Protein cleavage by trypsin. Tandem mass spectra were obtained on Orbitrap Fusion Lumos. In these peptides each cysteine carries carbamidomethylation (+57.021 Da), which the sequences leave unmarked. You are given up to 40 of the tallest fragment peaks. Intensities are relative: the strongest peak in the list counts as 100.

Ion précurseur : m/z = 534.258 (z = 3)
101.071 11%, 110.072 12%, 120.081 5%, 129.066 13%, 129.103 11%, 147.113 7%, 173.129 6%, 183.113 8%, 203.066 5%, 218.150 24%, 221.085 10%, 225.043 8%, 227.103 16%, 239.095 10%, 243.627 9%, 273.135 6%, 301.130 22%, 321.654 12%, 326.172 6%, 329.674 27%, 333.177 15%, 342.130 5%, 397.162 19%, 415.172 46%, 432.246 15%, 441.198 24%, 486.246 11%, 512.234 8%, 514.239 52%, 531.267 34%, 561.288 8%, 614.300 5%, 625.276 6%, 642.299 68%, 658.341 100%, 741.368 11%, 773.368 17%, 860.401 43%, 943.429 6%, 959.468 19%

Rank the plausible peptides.
HYNVQVSDPEVDAK 0.99

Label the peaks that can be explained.
101.071 imm(Q)
110.072 imm(H)
129.103 y(1)-H2O
147.113 y(1)
203.066 internal SD
218.150 y(2)
227.103 internal PE
273.135 a(2)
301.130 b(2)
321.654 b(5)(2+)
326.172 internal PEV
329.674 y(6)(2+)
333.177 y(3)
342.130 internal DPE
397.162 b(3)-H2O
415.172 b(3)
432.246 y(4)
441.198 internal DPEV
486.246 a(4)
512.234 b(9)-NH3(2+)
514.239 b(4)
561.288 y(5)
625.276 b(5)-NH3
642.299 b(5)
658.341 y(6)
741.368 b(6)
773.368 y(7)
860.401 y(8)
943.429 b(8)
959.468 y(9)

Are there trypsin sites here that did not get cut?
It has none.

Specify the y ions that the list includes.
y1, y2, y3, y4, y5, y6, y7, y8 and y9.